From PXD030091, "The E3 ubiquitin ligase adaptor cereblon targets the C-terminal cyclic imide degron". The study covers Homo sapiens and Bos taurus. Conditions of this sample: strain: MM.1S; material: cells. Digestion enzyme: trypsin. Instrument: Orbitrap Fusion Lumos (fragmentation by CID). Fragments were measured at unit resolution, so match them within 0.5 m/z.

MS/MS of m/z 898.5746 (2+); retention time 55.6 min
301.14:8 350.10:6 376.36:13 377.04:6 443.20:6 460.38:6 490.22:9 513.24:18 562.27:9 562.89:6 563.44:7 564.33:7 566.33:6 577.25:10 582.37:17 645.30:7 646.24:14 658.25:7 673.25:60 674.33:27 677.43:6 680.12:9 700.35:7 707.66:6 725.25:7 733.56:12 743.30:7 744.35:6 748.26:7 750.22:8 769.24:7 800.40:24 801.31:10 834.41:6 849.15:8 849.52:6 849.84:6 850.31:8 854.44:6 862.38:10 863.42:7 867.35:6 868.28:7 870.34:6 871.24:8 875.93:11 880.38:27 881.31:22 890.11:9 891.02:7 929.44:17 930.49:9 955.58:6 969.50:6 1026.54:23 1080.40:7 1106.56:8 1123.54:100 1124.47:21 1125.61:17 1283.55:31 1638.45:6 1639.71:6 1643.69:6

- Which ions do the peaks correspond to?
  376.36	y1
733.56	y2
929.44	y4
1026.54	y5
1123.54	y6
562.27	y6²⁺
1283.55	y7
748.26	y9²⁺
301.14	b1
513.24	b3
673.25	b4
867.35	b6
1106.56	y6-NH3
849.15	b6-H2O
645.30	a4
674.33	b4 13C
930.49	y4 13C
1124.47	y6 13C

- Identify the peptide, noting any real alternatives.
  (tmt)-AVLC(cam)PPPVK(tmt)K(tmt) - very strong, 99%

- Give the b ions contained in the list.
  b1, b3, b4 and b6.

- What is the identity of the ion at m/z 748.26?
  At m/z 748.26 the ion is y9²⁺, which denotes the last 9 residues (VLCPPPVKK), charge 2+.

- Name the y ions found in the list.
  y1, y2, y4, y5, y6, y7 and y9.